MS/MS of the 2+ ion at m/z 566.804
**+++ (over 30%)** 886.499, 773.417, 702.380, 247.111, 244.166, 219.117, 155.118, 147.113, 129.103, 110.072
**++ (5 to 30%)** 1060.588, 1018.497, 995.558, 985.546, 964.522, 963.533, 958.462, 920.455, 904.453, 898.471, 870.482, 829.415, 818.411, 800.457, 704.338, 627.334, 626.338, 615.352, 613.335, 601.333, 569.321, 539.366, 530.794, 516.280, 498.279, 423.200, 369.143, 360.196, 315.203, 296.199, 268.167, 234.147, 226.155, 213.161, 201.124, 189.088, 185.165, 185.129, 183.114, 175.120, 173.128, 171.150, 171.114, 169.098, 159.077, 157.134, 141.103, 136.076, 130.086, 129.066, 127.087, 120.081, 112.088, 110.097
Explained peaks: 147.113 = y1 +K | 244.166 = y2 +P | 315.203 = y3 +A | 516.280 = y6 +GGS | 615.352 = y7 +V | 702.380 = y8 +S | 773.417 = y9 +A | 886.499 = y10 +L | 247.111 = b2 +M(ox)V | 360.196 = b3 +L | 818.411 = b9 | 129.103 = y1-H2O | 130.086 = y1-NH3 | 226.155 = y2-H2O | 183.114 = b2-CH4SO | 296.199 = b3-CH4SO | 219.117 = a2 | 141.103 = AP-CO internal | 157.134 = LA-CO internal | 159.077 = AS internal | 169.098 = AP internal | 185.129 = LA internal | 185.165 = VL-CO internal | 213.161 = VL internal
Putative peptide: M(ox)VLASVGGSAPK (very high, 99%)
Modifications: oxidation on M1
Calculated monoisotopic mass: 1131.5958 Da
Matched intensity: 56%
Bonds covered: 8 of 11
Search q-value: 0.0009
Termini: one end was not made by the enzyme
Order taken from the database: M1-V2, G7-S9

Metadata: The sample material stems from Triticum aestivum. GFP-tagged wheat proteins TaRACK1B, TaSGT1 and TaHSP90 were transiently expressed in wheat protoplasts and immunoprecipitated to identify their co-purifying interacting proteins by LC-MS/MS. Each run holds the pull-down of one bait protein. The sample: material: protoplasts; genotype: transient expression of TaSGT1-GFP; treatment: bait TaSGT1-GFP; time: 16 h after transfection; extract: immunoprecipitation eluate. Protease used: trypsin. Fragmentation type: HCD.